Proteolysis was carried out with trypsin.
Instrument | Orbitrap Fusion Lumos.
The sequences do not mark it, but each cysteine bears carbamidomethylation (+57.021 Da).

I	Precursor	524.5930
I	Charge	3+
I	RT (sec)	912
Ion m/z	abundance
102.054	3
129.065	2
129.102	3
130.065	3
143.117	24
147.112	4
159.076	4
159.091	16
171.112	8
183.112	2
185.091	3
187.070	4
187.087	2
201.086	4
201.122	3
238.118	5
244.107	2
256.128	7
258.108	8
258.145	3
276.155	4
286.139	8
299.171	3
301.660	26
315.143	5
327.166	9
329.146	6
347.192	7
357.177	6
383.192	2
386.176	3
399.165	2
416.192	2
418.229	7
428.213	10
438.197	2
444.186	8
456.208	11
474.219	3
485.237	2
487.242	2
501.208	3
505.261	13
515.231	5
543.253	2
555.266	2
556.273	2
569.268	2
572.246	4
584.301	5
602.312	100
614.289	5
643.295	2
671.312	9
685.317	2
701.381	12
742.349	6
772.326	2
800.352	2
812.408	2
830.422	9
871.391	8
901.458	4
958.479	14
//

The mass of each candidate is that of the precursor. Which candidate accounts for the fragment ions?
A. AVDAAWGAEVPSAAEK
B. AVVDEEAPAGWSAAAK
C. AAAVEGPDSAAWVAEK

The answer is AVDAAWGAEVPSAAEK, option A. Count of matched b and y ions: 19 for A, 3 for B and 3 for C.

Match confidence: 0.99
Peak annotations:
602.312 → y6
301.660 → y6^2
143.117 → a2
159.091 → imm(W)
958.479 → y10
505.261 → y5
701.381 → y7
456.208 → int. PSAAE
428.213 → b5
830.422 → y8
671.312 → b7
327.166 → int. PSAA
258.108 → int. DAA
444.186 → int. DAAW
171.112 → b2
286.139 → b3
871.391 → b9
418.229 → y4
256.128 → int. PSA
347.192 → y3
357.177 → b4
742.349 → b8
614.289 → b6
584.301 → y6-18
238.118 → int. PSA-18
315.143 → int. AWG
201.086 → int. AE
276.155 → y2
187.070 → int. DA
901.458 → y9
147.112 → y1
159.076 → int. SA
102.054 → imm(E)
185.091 → int. PS
258.145 → a3
129.102 → y1-18
812.408 → y8-18
244.107 → int. WG
129.065 → int. GA